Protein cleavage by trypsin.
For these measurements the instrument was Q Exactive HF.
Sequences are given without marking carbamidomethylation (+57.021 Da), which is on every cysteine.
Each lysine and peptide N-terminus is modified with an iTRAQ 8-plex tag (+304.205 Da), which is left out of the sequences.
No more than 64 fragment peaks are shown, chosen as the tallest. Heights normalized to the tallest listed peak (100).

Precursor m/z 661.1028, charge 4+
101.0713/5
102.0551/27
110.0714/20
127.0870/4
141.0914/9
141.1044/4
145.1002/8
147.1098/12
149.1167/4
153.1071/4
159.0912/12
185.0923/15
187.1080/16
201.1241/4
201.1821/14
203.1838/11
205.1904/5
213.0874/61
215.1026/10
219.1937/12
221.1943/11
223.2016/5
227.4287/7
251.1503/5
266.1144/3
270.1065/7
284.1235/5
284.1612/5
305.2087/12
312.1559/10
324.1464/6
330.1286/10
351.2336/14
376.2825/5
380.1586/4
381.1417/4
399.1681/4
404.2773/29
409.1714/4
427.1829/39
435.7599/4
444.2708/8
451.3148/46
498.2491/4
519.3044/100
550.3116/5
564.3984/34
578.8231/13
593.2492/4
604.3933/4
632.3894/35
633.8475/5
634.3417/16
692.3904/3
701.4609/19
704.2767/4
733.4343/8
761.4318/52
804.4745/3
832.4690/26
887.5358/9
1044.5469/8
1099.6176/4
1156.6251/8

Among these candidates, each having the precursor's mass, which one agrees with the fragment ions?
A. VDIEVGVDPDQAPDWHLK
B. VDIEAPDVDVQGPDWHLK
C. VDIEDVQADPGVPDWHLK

B, sequence VDIEAPDVDVQGPDWHLK. Matched b and y ions by option: 12 for A, 17 for B and 12 for C.

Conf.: secure
Ion assignments: 451.3148 [y1] | 564.3984 [y2] | 701.4609 [y3] | 351.2336 [y3++] | 887.5358 [y4] | 444.2708 [y4++] | 1099.6176 [y6] | 550.3116 [y6++] | 1156.6251 [y7] | 578.8231 [y7++] | 692.3904 [y9++] | 404.2773 [b1] | 519.3044 [b2] | 632.3894 [b3] | 761.4318 [b4] | 832.4690 [b5] | 1044.5469 [b7] | 435.7599 [y4-NH3++] | 633.8475 [y8-H2O++] | 634.3417 [y8-NH3++] | 376.2825 [a1] | 604.3933 [a3] | 733.4343 [a4] | 804.4745 [a5] | 185.0923 [internal PD-CO] | 187.1080 [internal DV-CO] | 213.0874 [internal PD] | 215.1026 [internal DV] | 251.1503 [internal HL] | 270.1065 [internal GPD] | 284.1235 [internal APD] | 312.1559 [internal PDV] | 324.1464 [internal WH] | 330.1286 [internal DVD] | 427.1829 [internal PDVD] | 101.0713 [imm(Q)] | 102.0551 [imm(E)] | 110.0714 [imm(H)] | 159.0912 [imm(W)] | 305.2087 [tag ion]